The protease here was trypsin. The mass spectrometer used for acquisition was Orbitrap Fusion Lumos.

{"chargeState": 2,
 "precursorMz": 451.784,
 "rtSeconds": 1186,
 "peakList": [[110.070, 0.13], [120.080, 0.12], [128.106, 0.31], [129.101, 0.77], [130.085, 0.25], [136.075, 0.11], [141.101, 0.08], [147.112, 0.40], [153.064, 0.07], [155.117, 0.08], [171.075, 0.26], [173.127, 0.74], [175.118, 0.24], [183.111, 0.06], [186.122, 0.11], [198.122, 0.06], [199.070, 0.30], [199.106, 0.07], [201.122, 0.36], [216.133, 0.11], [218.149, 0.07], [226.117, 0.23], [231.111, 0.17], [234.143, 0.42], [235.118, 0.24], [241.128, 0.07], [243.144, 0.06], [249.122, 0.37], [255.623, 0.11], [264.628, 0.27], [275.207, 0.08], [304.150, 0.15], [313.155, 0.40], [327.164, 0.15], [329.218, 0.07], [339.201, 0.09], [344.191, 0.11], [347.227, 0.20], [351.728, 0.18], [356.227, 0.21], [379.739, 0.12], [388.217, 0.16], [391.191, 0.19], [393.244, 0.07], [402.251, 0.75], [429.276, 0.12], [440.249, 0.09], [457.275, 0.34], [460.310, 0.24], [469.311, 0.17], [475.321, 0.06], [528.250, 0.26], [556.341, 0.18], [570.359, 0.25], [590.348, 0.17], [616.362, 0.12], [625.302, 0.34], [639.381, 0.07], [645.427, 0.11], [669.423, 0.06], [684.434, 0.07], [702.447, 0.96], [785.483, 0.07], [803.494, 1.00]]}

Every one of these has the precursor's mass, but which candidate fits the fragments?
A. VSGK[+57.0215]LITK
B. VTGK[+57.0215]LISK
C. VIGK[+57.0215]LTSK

B - VTGK[+57.0215]LISK. Matching the b and y ions to the spectrum gives 3 for A, 12 for B and 5 for C.

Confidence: strong
Peak identities: 129.101 y1-H2O, 130.085 y1-NH3, 147.112 y1, 173.127 a2, 183.111 b2-H2O, 201.122 b2, 216.133 y2-H2O, 234.143 y2, 243.144 int. GK[+57.0215], 329.218 y3-H2O, 344.191 int. TGK[+57.0215], 347.227 y3, 351.728 y6^2, 356.227 int. GK[+57.0215]L, 393.244 y7-H2O^2, 402.251 y7^2, 457.275 int. TGK[+57.0215]L, 460.310 y4, 469.311 int. GK[+57.0215]LI, 556.341 b5, 645.427 y5, 669.423 b6, 684.434 y6-H2O, 702.447 y6, 785.483 y7-H2O, 803.494 y7